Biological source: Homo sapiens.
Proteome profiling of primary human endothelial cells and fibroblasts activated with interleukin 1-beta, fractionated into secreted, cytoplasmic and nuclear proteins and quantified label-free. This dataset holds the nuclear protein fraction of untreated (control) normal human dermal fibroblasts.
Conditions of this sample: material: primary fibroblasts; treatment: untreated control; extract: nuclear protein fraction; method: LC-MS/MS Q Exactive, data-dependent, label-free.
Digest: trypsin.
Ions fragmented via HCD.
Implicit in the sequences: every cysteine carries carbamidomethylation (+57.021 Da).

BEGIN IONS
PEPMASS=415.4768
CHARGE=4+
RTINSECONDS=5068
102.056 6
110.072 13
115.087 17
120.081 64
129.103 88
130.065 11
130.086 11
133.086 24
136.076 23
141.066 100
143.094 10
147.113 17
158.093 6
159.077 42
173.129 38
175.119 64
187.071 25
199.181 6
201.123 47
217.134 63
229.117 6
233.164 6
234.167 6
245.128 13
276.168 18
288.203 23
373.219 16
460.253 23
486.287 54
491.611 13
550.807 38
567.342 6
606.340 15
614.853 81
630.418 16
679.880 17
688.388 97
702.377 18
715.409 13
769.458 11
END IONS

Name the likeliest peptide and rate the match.
ADPFKELRLESPTR, 99%

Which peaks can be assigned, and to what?
m/z 175.119: y1
m/z 276.168: y2
m/z 373.219: y3
m/z 460.253: y4
m/z 702.377: y6
m/z 486.287: y8^2+
m/z 550.807: y9^2+
m/z 614.853: y10^2+
m/z 688.388: y11^2+
m/z 491.611: y12^3+
m/z 187.071: b2
m/z 158.093: y1-NH3
m/z 606.340: y10-NH3^2+
m/z 679.880: y11-NH3^2+
m/z 159.077: a2
m/z 217.134: internal PF-CO
m/z 245.128: internal PF
m/z 102.056: immonium E
m/z 120.081: immonium F

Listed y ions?
y1, y2, y3, y4, y6, y8, y9, y10, y11 and y12.

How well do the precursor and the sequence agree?
m/z calculated: 415.4770. Resulting error: -0.4 ppm.